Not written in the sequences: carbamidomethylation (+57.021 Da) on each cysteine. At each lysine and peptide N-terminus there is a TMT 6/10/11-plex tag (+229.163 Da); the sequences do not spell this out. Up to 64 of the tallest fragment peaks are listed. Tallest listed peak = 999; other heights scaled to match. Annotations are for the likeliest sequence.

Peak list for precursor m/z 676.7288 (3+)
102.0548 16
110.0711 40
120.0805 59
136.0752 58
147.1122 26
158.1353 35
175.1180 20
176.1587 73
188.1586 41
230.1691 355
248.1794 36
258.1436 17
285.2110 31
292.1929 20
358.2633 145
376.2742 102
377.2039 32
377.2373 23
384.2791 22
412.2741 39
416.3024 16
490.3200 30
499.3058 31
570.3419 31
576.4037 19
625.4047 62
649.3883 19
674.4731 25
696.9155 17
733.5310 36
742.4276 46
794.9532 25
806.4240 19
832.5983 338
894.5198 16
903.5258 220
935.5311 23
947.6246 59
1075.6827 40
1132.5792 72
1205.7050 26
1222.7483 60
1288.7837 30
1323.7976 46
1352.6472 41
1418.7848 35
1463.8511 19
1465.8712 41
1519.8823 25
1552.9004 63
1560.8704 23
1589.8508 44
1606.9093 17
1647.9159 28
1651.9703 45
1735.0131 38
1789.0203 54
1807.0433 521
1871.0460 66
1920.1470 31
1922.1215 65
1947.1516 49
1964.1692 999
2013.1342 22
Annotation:
376.2742: y1 +K
733.5310: y2 +K
832.5983: y3 +V
947.6246: y4 +D
1075.6827: y5 +Q
1222.7483: y6 +F
1323.7976: y7 +T
1465.8712: y9 +AA
1552.9004: y10 +S
1651.9703: y11 +V
377.2039: b1 +M[Oxidation]
806.4240: b6
358.2633: y1-18
412.2741: b2-64
499.3058: b3-64
570.3419: b4-64
742.4276: b6-64
1132.5792: b9-64
120.0805: imm F
230.1691: tag ion
Assignment: M[Oxidation]VSAATFQDVKK [high]
Modified residues: oxidation on M1
Calculated mass: 2027.1694 Da
Error: -2.4 ppm
Matched intensity: 35%
Organism: Nematostella vectensis
Observed mass: 2027.165 Da
Residues whose order the peaks leave open: none

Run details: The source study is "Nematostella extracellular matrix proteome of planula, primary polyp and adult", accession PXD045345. This sample is of Nematostella vectensis origin. The enzyme used for digestion was trypsin. Instrument for these spectra: Q Exactive.